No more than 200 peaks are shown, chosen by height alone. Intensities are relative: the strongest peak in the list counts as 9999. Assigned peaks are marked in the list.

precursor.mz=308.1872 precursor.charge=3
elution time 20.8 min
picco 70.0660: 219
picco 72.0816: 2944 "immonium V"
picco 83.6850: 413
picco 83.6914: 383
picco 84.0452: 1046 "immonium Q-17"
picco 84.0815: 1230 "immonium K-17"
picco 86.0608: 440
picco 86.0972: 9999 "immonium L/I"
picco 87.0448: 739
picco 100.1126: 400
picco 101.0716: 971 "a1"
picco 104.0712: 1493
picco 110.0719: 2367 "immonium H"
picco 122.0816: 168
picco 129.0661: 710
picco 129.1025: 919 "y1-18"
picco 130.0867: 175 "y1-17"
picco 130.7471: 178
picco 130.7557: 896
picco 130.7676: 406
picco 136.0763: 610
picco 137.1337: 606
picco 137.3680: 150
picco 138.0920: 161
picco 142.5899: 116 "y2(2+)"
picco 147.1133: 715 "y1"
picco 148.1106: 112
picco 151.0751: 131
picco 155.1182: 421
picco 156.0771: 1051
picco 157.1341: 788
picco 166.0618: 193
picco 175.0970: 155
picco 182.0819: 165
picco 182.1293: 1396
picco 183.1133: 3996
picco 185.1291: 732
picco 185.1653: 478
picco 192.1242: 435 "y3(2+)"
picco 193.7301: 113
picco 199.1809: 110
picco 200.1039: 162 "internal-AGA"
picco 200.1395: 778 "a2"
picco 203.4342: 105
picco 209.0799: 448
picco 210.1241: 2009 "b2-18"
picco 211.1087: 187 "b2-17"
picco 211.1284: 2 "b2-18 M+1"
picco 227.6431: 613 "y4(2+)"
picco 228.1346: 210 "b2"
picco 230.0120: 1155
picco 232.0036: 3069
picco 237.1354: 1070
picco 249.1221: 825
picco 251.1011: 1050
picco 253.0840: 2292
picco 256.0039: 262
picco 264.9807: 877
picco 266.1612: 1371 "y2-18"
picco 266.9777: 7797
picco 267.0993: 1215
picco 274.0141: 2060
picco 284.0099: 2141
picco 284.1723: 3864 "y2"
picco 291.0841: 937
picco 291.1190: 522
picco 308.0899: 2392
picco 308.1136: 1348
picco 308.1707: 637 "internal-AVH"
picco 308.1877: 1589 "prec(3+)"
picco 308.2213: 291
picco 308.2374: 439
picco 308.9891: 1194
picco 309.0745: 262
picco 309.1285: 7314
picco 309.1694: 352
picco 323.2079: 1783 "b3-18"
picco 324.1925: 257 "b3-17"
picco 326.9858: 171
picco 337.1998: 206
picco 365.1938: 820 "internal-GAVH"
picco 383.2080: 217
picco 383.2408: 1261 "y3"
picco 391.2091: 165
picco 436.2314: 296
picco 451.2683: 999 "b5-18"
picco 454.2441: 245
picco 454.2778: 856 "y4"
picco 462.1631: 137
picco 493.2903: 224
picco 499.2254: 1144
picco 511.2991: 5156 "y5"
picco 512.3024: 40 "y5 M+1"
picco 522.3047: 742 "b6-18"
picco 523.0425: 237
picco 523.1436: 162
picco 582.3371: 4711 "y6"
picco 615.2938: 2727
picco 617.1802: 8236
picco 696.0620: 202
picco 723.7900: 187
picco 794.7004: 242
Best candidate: QVIAGAVHK
Confidence: confident, 99%
Modified residues: none; Chemical formula: C41H71N13O11; Theoretical neutral mass: 921.5396 Da; Protein: Modulator of apoptosis 1 (MOAP1, Q96BY2); Residues whose order the peaks leave open: Q1-V2

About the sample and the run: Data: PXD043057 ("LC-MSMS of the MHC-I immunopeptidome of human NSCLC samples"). Sample origin: Homo sapiens. Conditions of this sample: material: lung tumor tissue; clinical group: non-small cell lung carcinoma; extract: MHC class I immunoprecipitation (W6/32), eluted peptides. Protease digestion: not performed. Instrument of acquisition: orbitrap.